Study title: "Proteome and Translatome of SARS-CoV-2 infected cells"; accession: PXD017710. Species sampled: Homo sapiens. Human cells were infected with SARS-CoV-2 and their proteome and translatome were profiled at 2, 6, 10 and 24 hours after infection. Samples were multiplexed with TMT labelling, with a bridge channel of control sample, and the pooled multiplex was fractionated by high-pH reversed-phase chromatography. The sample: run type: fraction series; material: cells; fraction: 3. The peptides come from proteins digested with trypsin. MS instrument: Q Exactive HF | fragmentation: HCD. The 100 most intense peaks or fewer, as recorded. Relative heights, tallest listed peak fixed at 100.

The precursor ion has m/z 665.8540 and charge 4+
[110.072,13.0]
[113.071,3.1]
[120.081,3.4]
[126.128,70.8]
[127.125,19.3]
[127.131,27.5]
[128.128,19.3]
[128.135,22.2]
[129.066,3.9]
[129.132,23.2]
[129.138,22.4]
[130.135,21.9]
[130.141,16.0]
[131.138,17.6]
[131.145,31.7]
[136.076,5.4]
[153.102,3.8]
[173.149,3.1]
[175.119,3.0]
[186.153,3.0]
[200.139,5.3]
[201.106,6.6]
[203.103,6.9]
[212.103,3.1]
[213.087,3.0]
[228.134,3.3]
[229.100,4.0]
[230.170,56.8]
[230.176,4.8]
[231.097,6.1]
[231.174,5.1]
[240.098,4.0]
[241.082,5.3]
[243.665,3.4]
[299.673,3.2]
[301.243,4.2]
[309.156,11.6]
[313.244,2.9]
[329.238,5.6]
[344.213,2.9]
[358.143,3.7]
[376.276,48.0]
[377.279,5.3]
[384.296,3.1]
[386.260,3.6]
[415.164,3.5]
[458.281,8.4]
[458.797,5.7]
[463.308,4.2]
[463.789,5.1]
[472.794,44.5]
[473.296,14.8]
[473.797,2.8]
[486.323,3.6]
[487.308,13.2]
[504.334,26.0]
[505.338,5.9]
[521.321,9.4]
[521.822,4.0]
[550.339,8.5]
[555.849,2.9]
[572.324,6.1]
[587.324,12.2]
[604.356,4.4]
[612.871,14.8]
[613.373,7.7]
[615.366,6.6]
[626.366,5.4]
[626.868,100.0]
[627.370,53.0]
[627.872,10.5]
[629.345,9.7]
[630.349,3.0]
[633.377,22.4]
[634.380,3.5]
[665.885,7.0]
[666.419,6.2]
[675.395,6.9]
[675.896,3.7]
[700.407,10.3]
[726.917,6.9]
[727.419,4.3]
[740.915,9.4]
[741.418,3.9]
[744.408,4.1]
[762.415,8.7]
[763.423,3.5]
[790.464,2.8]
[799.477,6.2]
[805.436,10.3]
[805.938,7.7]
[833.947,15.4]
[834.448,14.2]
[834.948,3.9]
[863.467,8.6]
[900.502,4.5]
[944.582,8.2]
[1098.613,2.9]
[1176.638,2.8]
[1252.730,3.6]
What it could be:
- (+229.16)-VEEK(+229.16)PPNPMEGMTEEQK(+229.16) | 0.99
Modifications: a TMT 6/10/11-plex tag on the N-terminus, a TMT 6/10/11-plex tag on K4 and a TMT 6/10/11-plex tag on K17
Formula: C106[13C]12H193N24[15N]3O37S2
Monoisotopic mass: 2659.3806 Da
Order taken from the database: P6-N7
Peak labels: tag reporter (126.13) | tag reporter (127.13) | tag reporter (127.13) | tag reporter (128.13) | tag reporter (128.14) | tag reporter (129.13) | tag reporter (129.14) | tag reporter (130.14) | tag reporter (130.14) | tag reporter (131.14) | tag reporter (131.15) | int(PM-CO) (201.11) | int(TE-CO) (203.10) | int(PN) (212.10) | int(TE-H2O) (213.09) | int(PM) (229.10) | intact tag (230.17) | int(TE) (231.10) | intact tag iso1 (231.17) | a1 (301.24) | int(PPN) (309.16) | b1 (329.24) | int(PME) (358.14) | y1 (376.28) | y1 iso1 (377.28) | int(PMEG) (415.16) | b2 (458.28) | b4-H2O 2+ (463.79) | b4 2+ (472.79) | b4 2+ iso1 (473.30) | b4 2+ iso2 (473.80) | y2-H2O (486.32) | y2-NH3 (487.31) | y2 (504.33) | y2 iso1 (505.34) | b5 2+ (521.32) | b5 2+ iso1 (521.82) | b3 (587.32) | y3-H2O (615.37) | b7 2+ (626.87) | b7 2+ iso1 (627.37) | b7 2+ iso2 (627.87) | y3 (633.38) | y3 iso1 (634.38) | b8 2+ (675.40) | b8 2+ iso1 (675.90) | b9 2+ (740.92) | b9 2+ iso1 (741.42) | y4-H2O (744.41) | y4 (762.42) | y4 iso1 (763.42) | b10 2+ (805.44) | b10 2+ iso1 (805.94) | b11 2+ (833.95) | b11 2+ iso1 (834.45) | b11 2+ iso2 (834.95) | y5 (863.47) | b4 (944.58) | b7 (1252.73)